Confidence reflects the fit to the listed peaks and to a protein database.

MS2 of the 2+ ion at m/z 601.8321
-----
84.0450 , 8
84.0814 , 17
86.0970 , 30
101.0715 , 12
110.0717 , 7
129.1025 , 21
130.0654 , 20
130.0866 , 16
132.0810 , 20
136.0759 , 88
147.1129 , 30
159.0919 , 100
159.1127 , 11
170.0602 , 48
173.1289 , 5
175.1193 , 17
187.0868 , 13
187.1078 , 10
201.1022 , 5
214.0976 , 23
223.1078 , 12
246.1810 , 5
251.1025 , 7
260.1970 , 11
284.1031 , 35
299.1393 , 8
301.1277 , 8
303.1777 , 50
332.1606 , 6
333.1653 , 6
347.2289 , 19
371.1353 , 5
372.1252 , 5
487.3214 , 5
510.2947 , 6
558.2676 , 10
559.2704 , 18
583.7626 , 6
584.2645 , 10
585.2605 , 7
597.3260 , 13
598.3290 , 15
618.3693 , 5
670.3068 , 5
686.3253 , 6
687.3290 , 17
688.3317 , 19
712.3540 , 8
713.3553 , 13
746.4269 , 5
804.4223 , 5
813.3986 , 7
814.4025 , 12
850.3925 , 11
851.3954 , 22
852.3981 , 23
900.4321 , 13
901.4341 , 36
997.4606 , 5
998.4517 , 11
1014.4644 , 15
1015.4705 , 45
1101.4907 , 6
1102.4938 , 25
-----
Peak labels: {"86.0970": "Imm-L/I", "147.1129": "y1", "129.1025": "y1-H2O", "84.0814": "Imm-K-NH3", "130.0866": "y1-NH3", "101.0715": "Imm-Q", "84.0450": "Imm-Q-NH3", "618.3693": "y5", "487.3214": "y4", "173.1289": "a2", "746.4269": "y6", "246.1810": "y2"}
Putative IDs: {"LSQQQMLQVK": "90%"}
Formula: C51H91N15O16S
Calculated mass: 1201.6489 Da
Matched intensity: 15%
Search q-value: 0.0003
Precursor neutral mass: 1201.650 Da
Residues the ladder does not order: L1-Q4, L7-Q8
Likely also present: WNSTDSYSLK, charge 2, m/z 600.78; its peaks: y2 260.1970, b2 301.1277, y3 347.2289, y4 510.2947, y5 597.3260, y6 712.3540, y7 813.3986, y8 900.4321

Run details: The sample material stems from Segatella baroniae B14. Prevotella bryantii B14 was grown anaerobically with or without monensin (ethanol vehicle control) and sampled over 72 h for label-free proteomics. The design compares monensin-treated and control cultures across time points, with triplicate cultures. Experimental condition: strain: B14; material: cells; medium: M2-B. Proteins were proteolysed with trypsin. Data were collected with HCD fragmentation on Q Exactive HF.